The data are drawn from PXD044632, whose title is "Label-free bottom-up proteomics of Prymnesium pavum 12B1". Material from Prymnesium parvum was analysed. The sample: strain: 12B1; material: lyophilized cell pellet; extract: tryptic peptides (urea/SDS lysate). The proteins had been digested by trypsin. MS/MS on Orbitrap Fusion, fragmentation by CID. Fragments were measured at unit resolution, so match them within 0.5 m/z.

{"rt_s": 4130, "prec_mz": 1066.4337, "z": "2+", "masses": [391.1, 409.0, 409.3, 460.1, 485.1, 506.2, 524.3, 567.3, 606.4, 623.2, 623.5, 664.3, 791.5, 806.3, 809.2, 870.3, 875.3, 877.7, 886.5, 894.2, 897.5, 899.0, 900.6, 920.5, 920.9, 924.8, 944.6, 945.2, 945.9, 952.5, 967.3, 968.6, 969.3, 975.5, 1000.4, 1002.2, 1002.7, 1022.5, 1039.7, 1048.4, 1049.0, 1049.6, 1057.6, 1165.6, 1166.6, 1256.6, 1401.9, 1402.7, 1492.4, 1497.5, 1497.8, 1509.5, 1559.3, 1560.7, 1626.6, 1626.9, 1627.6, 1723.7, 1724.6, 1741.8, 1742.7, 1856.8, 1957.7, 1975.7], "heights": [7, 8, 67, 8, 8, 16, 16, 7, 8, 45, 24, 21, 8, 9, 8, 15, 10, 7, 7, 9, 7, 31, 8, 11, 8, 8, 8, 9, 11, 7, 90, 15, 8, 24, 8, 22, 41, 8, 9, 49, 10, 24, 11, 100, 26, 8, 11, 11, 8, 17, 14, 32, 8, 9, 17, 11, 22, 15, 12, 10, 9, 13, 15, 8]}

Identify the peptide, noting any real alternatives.
KFDDEGC(+57.02)DVPC(+57.02)ADVDAYR
Est. probability: 99%

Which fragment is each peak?
y3 409.3
b4 506.2
y4 524.3
y5-NH3 606.4
y5 623.2
a6 664.3
y7-H2O 791.5
y7 809.2
y8-NH3 952.5
b8 967.3
y8 969.3
y17^2+ 1002.7
b9-H2O 1048.4
prec-H2O^2+ 1057.6
y10 1165.6
y10 iso1 1166.6
b13-NH3 1492.4
y13 1497.5
b13 1509.5
y14 1626.6
b15 1723.7
b15 iso1 1724.6
y15 1741.8
y15 iso1 1742.7
y16 1856.8
b17 1957.7

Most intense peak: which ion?
Ion: y10. m/z: 1165.6. Corresponds to the last 10 residues (VPCADVDAYR), charge 1+.

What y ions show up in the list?
y3, y4, y5, y7, y8, y10, y13, y14, y15, y16 and y17.